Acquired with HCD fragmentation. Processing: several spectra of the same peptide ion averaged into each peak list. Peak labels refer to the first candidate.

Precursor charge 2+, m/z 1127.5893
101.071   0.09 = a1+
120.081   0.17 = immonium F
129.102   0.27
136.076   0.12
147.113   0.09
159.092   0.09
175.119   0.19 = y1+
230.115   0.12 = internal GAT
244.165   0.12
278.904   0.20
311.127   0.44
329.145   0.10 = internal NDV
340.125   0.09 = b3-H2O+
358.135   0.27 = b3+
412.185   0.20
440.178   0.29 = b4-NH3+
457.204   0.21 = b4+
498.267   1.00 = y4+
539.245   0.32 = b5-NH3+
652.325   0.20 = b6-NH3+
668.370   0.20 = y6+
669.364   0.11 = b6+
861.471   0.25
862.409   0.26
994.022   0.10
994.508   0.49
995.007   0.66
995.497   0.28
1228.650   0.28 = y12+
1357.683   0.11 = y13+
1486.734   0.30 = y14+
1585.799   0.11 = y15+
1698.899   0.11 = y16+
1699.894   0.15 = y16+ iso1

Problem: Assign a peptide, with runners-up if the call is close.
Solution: QNDVVLVEEGATFAIGLPPER (0.99)

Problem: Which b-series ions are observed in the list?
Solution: b3, b4 and b6.